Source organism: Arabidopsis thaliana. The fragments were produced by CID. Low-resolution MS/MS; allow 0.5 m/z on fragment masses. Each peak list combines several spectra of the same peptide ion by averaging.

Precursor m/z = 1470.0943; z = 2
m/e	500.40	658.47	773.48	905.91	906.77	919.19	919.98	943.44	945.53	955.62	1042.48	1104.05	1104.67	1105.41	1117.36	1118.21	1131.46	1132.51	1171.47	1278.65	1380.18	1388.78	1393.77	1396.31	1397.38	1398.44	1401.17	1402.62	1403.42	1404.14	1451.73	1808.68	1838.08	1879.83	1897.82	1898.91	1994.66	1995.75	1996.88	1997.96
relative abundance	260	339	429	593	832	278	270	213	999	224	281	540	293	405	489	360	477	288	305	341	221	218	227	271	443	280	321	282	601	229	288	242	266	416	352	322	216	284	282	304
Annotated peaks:
945.53 → y9
1131.46 → y11
773.48 → y7
1879.83 → b16
1897.82 → y17
1278.65 → y12
658.47 → y6
1898.91 → y17+i
1171.47 → b10
1997.96 → y18+i
1132.51 → y11+i
1996.88 → y18
1042.48 → b9
500.40 → y4
1808.68 → b15
943.44 → b8
Sequences that fit:
1. [Dimethyl]-VAVS[Phospho]SDFEVEEDDMFADGDDSAPVER - 0.45
2. [Dimethyl]-VAVSS[Phospho]DFEVEEDDMFADGDDSAPVER - 0.45
Organism: Arabidopsis thaliana